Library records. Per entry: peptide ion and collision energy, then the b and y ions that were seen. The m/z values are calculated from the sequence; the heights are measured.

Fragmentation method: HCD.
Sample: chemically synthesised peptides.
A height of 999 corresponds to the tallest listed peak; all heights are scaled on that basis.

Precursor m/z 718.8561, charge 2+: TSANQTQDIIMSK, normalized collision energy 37
147.113 = 313 "y1"
189.087 = 390 "b2"
234.145 = 896 "y2"
260.124 = 65 "b3"
365.185 = 999 "y3"
374.167 = 125 "b4"
478.269 = 600 "y4"
502.226 = 105 "b5"
591.353 = 244 "y5"
603.273 = 28 "b6"
706.380 = 280 "y6"
834.439 = 253 "y7"
846.359 = 57 "b8"
935.487 = 429 "y8"
959.443 = 19 "b9"
1063.545 = 78 "y9"
1177.588 = 87 "y10"
1248.625 = 31 "y11"

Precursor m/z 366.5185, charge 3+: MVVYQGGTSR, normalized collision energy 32
175.119 = 497 "y1"
231.116 = 999 "b2"
262.151 = 173 "y2"
330.185 = 453 "b3"
363.199 = 61 "y3"
420.220 = 91 "y4"
477.242 = 299 "y5"
493.248 = 135 "b4"
768.363 = 76 "y7"

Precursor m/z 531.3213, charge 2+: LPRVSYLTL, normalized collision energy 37
132.102 = 429 "y1"
233.150 = 564 "y2"
367.245 = 75 "b3"
466.314 = 33 "b4"
553.346 = 191 "b5"
716.409 = 999 "b6"
829.493 = 586 "b7"
930.541 = 163 "b8"
948.551 = 93 "y8"

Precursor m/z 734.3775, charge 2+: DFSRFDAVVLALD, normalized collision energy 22
134.045 = 4 "y1"
247.129 = 231 "y2"
263.103 = 3 "b2"
318.166 = 84 "y3"
420.188 = 2 "b7++"
431.250 = 95 "y4"
469.722 = 27 "b8++"
506.236 = 4 "b4"
519.256 = 256 "b9++"
530.318 = 57 "y5"
575.798 = 696 "b10++"
611.317 = 999 "b11++"
629.387 = 5 "y6"
653.304 = 4 "b5"
667.859 = 111 "b12++"
768.331 = 7 "b6"
839.368 = 15 "b7"
938.437 = 128 "b8"
1037.505 = 231 "b9"
1150.589 = 131 "b10"
1221.626 = 226 "b11"

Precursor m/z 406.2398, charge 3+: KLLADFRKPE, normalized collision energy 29
148.060 = 23 "y1"
242.186 = 18 "b2"
245.113 = 93 "y2"
338.692 = 999 "y5++"
355.270 = 16 "b3"
373.208 = 15 "y3"
396.206 = 29 "y6++"
422.756 = 4 "b7++"
426.307 = 6 "b4"
431.725 = 111 "y7++"
486.803 = 10 "b8++"
488.267 = 354 "y8++"
529.309 = 21 "y4"
541.334 = 99 "b5"
544.809 = 289 "y9++"
676.378 = 71 "y5"
791.405 = 65 "y6"
844.504 = 18 "b7"
862.442 = 145 "y7"
975.526 = 14 "y8"

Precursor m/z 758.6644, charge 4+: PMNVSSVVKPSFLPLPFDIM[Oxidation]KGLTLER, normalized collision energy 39
175.119 = 380 "y1"
209.126 = 15 "y3++"
229.101 = 490 "b2"
304.162 = 84 "y2"
343.143 = 999 "b3"
408.751 = 67 "y7++"
417.246 = 334 "y3"
442.212 = 329 "b4"
479.259 = 20 "y12+++"
482.268 = 74 "y8++"
518.293 = 174 "y4"
529.244 = 123 "b5"
538.810 = 61 "y9++"
596.324 = 58 "y10++"
616.276 = 97 "b6"
631.377 = 123 "y5"
669.858 = 39 "y11++"
688.399 = 670 "y6"
693.876 = 18 "b13++"
715.344 = 53 "b7"
718.384 = 418 "y12++"
742.403 = 31 "b14++"
774.926 = 54 "y13++"
814.413 = 73 "b8"
816.494 = 326 "y7"
823.453 = 69 "y14++"
879.995 = 22 "y15++"
942.508 = 28 "b9"
963.529 = 95 "y8"
1039.560 = 20 "b10"
1045.571 = 63 "y18++"
1076.613 = 65 "y9"
1191.640 = 48 "y10"
1273.661 = 21 "b12"
1338.709 = 38 "y11"
1435.761 = 167 "y12"
1645.898 = 72 "y14"

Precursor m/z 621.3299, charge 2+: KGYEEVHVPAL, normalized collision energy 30
132.102 = 8 "y1"
186.124 = 12 "b2"
203.139 = 64 "y2"
300.192 = 999 "y3"
349.187 = 9 "b3"
399.260 = 55 "y4"
422.203 = 262 "b7++"
471.738 = 105 "b8++"
478.230 = 9 "b4"
520.264 = 49 "b9++"
536.319 = 11 "y5"
555.783 = 107 "b10++"
607.272 = 29 "b5"
635.388 = 5 "y6"
706.341 = 116 "b6"
843.400 = 238 "b7"
942.468 = 736 "b8"
1056.536 = 8 "y9"
1113.557 = 17 "y10"

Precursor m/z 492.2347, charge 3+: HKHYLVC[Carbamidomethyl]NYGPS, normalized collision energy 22
106.050 = 26 "y1"
203.103 = 328 "y2"
260.124 = 76 "y3"
266.161 = 4 "b2"
283.645 = 5 "b4++"
340.187 = 13 "b5++"
389.722 = 22 "b6++"
423.187 = 13 "y4"
469.737 = 12 "b7++"
526.758 = 116 "b8++"
537.230 = 6 "y5"
608.290 = 169 "b9++"
636.801 = 999 "b10++"
679.367 = 7 "b5"
685.327 = 9 "b11++"
697.261 = 4 "y6"
778.436 = 8 "b6"
1052.509 = 5 "b8"

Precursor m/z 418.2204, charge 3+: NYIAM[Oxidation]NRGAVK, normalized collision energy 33
147.113 = 513 "y1"
159.113 = 18 "y3++"
246.181 = 87 "y2"
278.114 = 103 "b2"
322.696 = 50 "y6++"
374.240 = 26 "y4"
391.198 = 48 "b3"
396.213 = 140 "y7++"
431.732 = 999 "y8++"
488.274 = 377 "y9++"
569.805 = 37 "y10++"
644.384 = 81 "y6"
791.419 = 68 "y7"
862.456 = 109 "y8"